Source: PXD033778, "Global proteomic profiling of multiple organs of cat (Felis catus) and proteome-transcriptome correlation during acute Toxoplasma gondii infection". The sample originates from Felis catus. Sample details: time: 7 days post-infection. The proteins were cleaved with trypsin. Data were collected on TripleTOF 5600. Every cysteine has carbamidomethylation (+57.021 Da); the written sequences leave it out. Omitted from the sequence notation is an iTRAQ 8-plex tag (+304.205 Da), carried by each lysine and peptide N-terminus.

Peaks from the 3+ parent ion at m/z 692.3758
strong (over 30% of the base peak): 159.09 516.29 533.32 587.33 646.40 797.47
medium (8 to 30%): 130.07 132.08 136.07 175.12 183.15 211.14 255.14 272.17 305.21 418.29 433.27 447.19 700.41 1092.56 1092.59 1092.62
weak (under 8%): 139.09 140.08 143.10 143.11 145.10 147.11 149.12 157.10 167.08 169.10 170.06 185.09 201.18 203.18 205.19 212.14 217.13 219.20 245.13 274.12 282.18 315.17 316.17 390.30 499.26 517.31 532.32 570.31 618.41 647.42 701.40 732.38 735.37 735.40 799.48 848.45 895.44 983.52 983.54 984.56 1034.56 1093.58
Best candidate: IDIPSFDWPIAPFPR
Confidence: 0.99
Mods: only the fixed ones | Molecular formula: C94[13C]7H147N22[15N]O24 | Intensity explained: 77% | Bond coverage: 10 of 14 | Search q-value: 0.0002 | Stretches of unproven order: P4-D7, P12-F13
Peak annotations:
int PS-28: 157.10
immonium W: 159.09
int PS-18: 167.08
int AP: 169.10
y1: 175.12
int IP-28: 183.15
int PS: 185.09
int IP: 211.14
int PF-28: 217.13
int PF: 245.13
y2-17: 255.14
y2: 272.17
int PIA: 282.18
whole tag: 305.21
int APF: 316.17
a1: 390.30
b1: 418.29
int PSFD: 447.19
y4-17: 499.26
y4: 516.29
b2: 533.32
y5-17: 570.31
y5: 587.33
a3: 618.41
b3: 646.40
y6: 700.41
y7: 797.47
y8: 983.54
b7: 1092.59